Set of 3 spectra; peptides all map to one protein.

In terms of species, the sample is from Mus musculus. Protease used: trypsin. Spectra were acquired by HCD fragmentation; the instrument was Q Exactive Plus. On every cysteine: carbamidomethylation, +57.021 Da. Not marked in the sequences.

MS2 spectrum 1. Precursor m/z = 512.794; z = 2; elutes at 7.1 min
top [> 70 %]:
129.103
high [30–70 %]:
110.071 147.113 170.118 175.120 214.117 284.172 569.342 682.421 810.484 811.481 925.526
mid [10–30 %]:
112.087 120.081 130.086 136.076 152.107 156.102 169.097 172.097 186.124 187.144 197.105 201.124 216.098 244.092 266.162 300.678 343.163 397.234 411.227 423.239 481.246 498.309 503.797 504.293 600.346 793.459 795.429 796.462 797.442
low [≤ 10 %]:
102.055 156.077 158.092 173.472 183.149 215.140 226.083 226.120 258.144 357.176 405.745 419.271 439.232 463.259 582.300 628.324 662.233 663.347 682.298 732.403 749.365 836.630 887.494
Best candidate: VNEIAK[+86.0368]HK
Confidence in the match: probable, 90%
Other candidates: none in contention
Marked peaks: 129.103: y1-H2O, 284.172: y2, 569.342: y4, 110.071: imm(H), 811.481: y6, 682.421: y5, 214.117: b2, 147.113: y1, 925.526: y7, 498.309: y3, 266.162: y2-H2O, 343.163: b3, 130.086: y1-NH3, 503.797: precursor-H2O 2+, 423.239: internal AK[+86.0368]H, 793.459: y6-H2O, 397.234: y6-H2O 2+, 186.124: a2, 102.055: imm(E), 357.176: internal NEI, 463.259: y7 2+

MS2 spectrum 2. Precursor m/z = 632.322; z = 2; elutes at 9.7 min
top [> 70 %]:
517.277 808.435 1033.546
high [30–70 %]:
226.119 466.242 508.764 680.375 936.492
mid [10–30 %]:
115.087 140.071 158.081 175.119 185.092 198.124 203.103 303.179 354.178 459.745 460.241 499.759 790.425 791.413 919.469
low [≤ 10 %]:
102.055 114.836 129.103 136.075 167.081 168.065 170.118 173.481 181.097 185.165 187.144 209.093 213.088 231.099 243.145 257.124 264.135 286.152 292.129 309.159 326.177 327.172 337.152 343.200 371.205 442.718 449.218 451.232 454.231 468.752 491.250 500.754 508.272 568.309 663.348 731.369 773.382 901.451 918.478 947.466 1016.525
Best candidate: ETPQQK[+86.0368]YQR
Confidence in the match: probable, 90%
Other candidates: none in contention
Marked peaks: 808.435: y5, 1033.546: y7, 517.277: y7 2+, 936.492: y6, 226.119: internal PQ, 680.375: y4, 466.242: y3, 508.764: y7-NH3 2+, 175.119: y1, 919.469: y6-NH3, 203.103: a2, 791.413: y5-NH3, 354.178: internal PQQ, 303.179: y2, 198.124: internal PQ-CO, 460.241: y6-NH3 2+, 213.088: b2-H2O, 231.099: b2, 568.309: internal PQQK[+86.0368], 292.129: internal YQ, 286.152: y2-NH3, 264.135: internal YQ-CO, 1016.525: y7-NH3, 468.752: y6 2+, 257.124: internal QQ, 343.200: internal QK[+86.0368], 449.218: y3-NH3, 663.348: y4-NH3, 102.055: a1, 136.075: imm(Y)

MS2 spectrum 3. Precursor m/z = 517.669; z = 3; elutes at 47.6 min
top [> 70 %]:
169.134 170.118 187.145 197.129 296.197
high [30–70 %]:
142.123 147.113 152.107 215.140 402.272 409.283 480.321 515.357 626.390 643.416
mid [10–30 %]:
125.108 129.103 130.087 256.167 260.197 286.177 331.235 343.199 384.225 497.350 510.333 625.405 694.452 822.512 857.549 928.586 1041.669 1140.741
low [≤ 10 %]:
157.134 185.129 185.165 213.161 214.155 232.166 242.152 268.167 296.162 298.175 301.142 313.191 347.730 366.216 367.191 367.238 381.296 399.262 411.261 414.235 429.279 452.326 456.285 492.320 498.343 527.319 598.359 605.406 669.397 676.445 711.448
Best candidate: LTPVVLAK[+86.0368]QLAALK
Confidence in the match: probable, 90%
Other candidates: none in contention
Marked peaks: 197.129: b2-H2O, 187.145: a2, 296.197: internal PVV, 515.357: y5, 402.272: y4, 643.416: y6, 215.140: b2, 147.113: y1, 626.390: y6-NH3, 480.321: internal PVVLA, 409.283: internal PVVL, 928.586: y8, 331.235: y3, 260.197: y2, 857.549: y7, 1041.669: y9, 1140.741: y10, 129.103: y1-H2O, 256.167: internal LAA, 130.087: y1-NH3, 694.452: b7, 343.199: internal K[+86.0368]Q, 510.333: b5, 286.177: internal AK[+86.0368], 384.225: internal QLAA, 414.235: internal AK[+86.0368]Q, 527.319: internal LAK[+86.0368]Q, 185.129: internal LA, 399.262: internal LAK[+86.0368], 492.320: b5-H2O, 157.134: internal LA-CO, 213.161: internal VL, 411.261: b4, 214.155: internal QL-CO, 676.445: b7-H2O, 605.406: b6-H2O, 242.152: internal QL, 185.165: internal VL-CO, 456.285: y8-NH3 2+, 298.175: internal TPV, 429.279: y7 2+

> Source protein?
Dynactin subunit 2 (Dctn2, Q99KJ8).

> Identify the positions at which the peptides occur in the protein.
ETPQQKYQR (97-105), LTPVVLAKQLAALK (133-146), VNEIAKHK (291-298).

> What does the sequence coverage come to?
That is 31 of 402 residues, so 8%.